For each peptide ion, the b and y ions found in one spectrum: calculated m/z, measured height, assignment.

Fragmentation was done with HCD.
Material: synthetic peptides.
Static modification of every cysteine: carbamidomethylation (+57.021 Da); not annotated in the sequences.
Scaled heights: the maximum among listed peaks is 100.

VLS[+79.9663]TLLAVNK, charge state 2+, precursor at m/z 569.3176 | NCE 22
1038.559 <7.0> y9
925.475 <100.0> y8
758.477 <20.0> y7
707.374 <7.0> b6
657.429 <18.0> y6
594.290 <7.0> b5
544.345 <36.0> y5
519.783 <38.0> y9²⁺
431.261 <44.0> y4
380.158 <11.0> b3
360.224 <20.0> y3
261.156 <32.0> y2
213.160 <54.0> b2
147.113 <13.0> y1

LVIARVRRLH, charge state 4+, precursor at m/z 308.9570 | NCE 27
510.831 <8.0> y8²⁺
454.288 <8.0> y7²⁺
425.262 <1.0> y3
373.912 <100.0> y9³⁺
340.889 <46.0> y8³⁺
303.195 <2.0> y7³⁺
269.161 <1.0> y2
213.160 <3.0> b2
156.077 <7.0> y1

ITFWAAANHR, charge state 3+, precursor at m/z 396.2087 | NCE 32
825.411 <38.0> y7
639.332 <100.0> y6
568.295 <54.0> y5
497.258 <27.0> y4
486.744 <2.0> y8²⁺
426.221 <10.0> y3
413.209 <7.0> y7²⁺
320.170 <5.0> y6²⁺
312.178 <8.0> y2
284.651 <5.0> y5²⁺
215.139 <10.0> b2
175.119 <20.0> y1

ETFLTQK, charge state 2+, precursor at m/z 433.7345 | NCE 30
737.419 <5.0> y6
636.372 <41.0> y5
489.303 <53.0> y4
376.219 <100.0> y3
369.213 <1.0> y6²⁺
318.689 <9.0> y5²⁺
275.171 <15.0> y2
231.098 <6.0> b2
147.113 <18.0> y1

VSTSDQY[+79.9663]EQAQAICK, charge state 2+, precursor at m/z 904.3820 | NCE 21
1501.621 <43.0> b13
1433.577 <9.0> y11
1388.537 <24.0> b12
1317.500 <20.0> b11
1190.491 <37.0> y9
1189.441 <27.0> b10
1118.404 <20.0> b9
990.345 <8.0> b8
947.461 <37.0> y8
861.303 <12.0> b7
854.848 <35.0> y14²⁺
818.419 <20.0> y7
811.332 <77.0> y13²⁺
760.808 <31.0> y12²⁺
690.360 <36.0> y6
619.323 <23.0> y5
618.273 <9.0> b6
491.265 <42.0> y4
490.214 <21.0> b5
420.228 <39.0> y3
307.143 <100.0> y2
147.113 <7.0> y1

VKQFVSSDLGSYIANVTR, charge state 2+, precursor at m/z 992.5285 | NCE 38
1628.828 <34.0> y15
1481.759 <39.0> y14
1382.691 <100.0> y13
1295.659 <24.0> y12
1208.627 <17.0> y11
1093.600 <80.0> y10
980.516 <41.0> y9
923.495 <13.0> y8
836.462 <16.0> y7
673.399 <12.0> y6
560.315 <10.0> y5
503.298 <9.0> b4
356.229 <37.0> b3
228.171 <34.0> b2
175.119 <51.0> y1

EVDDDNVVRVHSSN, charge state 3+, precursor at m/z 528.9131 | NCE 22
728.345 <2.0> y13²⁺
678.811 <100.0> y12²⁺
621.297 <29.0> y11²⁺
563.784 <20.0> y10²⁺
506.270 <8.0> y9²⁺
449.249 <4.0> y8²⁺
399.714 <4.0> y7²⁺
350.180 <2.0> y6²⁺
307.125 <1.0> y3
229.118 <4.0> b2
133.061 <2.0> y1

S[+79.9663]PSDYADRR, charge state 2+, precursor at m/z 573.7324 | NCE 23
816.245 <7.0> b7
680.347 <4.0> y5
490.233 <100.0> y8²⁺
467.117 <4.0> b4
441.707 <57.0> y7²⁺
398.191 <2.0> y6²⁺
340.677 <4.0> y5²⁺
331.220 <16.0> y2
175.119 <1.0> y1

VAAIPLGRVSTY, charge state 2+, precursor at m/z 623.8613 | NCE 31
1147.647 <1.0> y11
1076.610 <4.0> y10
1005.573 <3.0> y9
892.489 <100.0> y8
795.436 <3.0> y7
682.352 <5.0> y6
503.290 <1.0> y9²⁺
446.748 <24.0> y8²⁺
355.234 <7.0> b4
283.129 <1.0> y2
242.150 <77.0> b3
182.081 <4.0> y1
171.113 <23.0> b2

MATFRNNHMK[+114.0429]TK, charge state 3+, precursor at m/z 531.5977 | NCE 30
972.447 <3.0> b8
835.388 <9.0> b7
758.398 <3.0> y5
731.373 <100.0> y11²⁺
723.840 <4.0> b11²⁺
721.345 <2.0> b6
695.854 <82.0> y10²⁺
673.316 <2.0> b10²⁺
645.330 <15.0> y9²⁺
621.339 <18.0> y4
571.796 <3.0> y8²⁺
490.298 <16.0> y3
486.727 <8.0> b8²⁺
436.724 <2.0> y6²⁺
379.703 <6.0> y5²⁺
304.133 <2.0> b3
248.160 <5.0> y2
203.085 <13.0> b2
147.113 <3.0> y1

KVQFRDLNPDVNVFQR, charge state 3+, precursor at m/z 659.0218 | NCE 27
1001.553 <35.7> b8
974.505 <50.0> y8
923.982 <78.6> y15²⁺
877.453 <21.4> y7
874.447 <100.0> y14²⁺
810.418 <21.4> y13²⁺
763.410 <21.4> b13²⁺
762.426 <50.0> y6
713.875 <14.3> b12²⁺
663.357 <64.3> y5
656.854 <28.6> b11²⁺
607.320 <64.3> b10²⁺
549.314 <14.3> y4
501.280 <42.8> b8²⁺
487.756 <71.4> y8²⁺
450.246 <28.6> y3
444.259 <14.3> b7²⁺
387.716 <14.3> b6²⁺
228.171 <7.1> b2
175.119 <14.3> y1

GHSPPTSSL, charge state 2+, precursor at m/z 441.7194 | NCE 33
751.337 <13.0> b8
664.305 <20.0> b7
601.319 <3.0> y6
577.273 <19.0> b6
504.266 <2.0> y5
476.225 <5.0> b5
379.172 <31.0> b4
332.656 <1.0> b7²⁺
306.166 <5.0> y3
289.140 <6.0> b6²⁺
282.120 <42.0> b3
238.616 <5.0> b5²⁺
219.134 <100.0> y2
195.088 <44.0> b2
132.102 <96.0> y1
110.071 <4.0> immonium H

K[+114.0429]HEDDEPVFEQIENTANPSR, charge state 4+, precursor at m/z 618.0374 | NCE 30
1340.575 <6.0> b10
1211.533 <11.0> b9
1064.464 <48.0> b8
1001.501 <18.0> y9
888.417 <53.0> y8
868.343 <100.0> b6
791.363 <17.0> b12²⁺
759.374 <88.0> y7
739.301 <22.0> b5
734.821 <32.0> b11²⁺
670.791 <32.0> b10²⁺
645.331 <40.0> y6
624.274 <5.0> b4
606.270 <31.0> b9²⁺
544.284 <78.0> y5
532.736 <44.0> b8²⁺
509.247 <5.0> b3
483.202 <95.0> b7²⁺
473.247 <96.0> y4
434.675 <18.0> b6²⁺
380.204 <13.0> b2
370.154 <6.0> b5²⁺
359.204 <88.0> y3
262.151 <5.0> y2
237.127 <3.0> y4²⁺
180.106 <10.0> y3²⁺
175.119 <11.0> y1